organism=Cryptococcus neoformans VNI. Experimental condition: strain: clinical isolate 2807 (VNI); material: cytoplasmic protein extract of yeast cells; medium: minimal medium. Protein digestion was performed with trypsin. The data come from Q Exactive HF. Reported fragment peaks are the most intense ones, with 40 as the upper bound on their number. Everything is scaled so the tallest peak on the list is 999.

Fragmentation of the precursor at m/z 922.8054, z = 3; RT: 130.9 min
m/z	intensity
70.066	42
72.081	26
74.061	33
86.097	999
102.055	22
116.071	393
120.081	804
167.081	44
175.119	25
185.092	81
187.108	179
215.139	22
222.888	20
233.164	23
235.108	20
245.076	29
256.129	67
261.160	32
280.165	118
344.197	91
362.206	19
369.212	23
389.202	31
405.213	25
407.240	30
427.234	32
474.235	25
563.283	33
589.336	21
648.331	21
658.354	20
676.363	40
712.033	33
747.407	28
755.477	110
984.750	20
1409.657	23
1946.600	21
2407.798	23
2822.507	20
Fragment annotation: {"116.071": "y1 +P", "187.108": "y2 +A", "389.202": "y4 +TT", "407.240": "b4", "589.336": "b6-H2O", "167.081": "int. SP-H2O", "185.092": "int. SP", "215.139": "int. LT", "233.164": "int. LF-CO", "245.076": "int. DE", "261.160": "int. LF", "344.197": "int. FLT-H2O", "362.206": "int. FLT", "70.066": "imm(P)", "72.081": "imm(V)", "74.061": "imm(T)", "86.097": "imm(L/I)", "102.055": "imm(E)", "120.081": "imm(F)"}
Shortlist:
- VIGHTVTSPEHTM[Oxidation]QLLDELFLTTAP (confidence 0.60)
Looks chimeric with: YAVASALAASALPSLVLAR, charge 2, m/z 922.54; its peaks: y1 175.119, b2 235.108, b4 405.213, b6 563.283, b7 676.363, b8 747.407, y7 755.477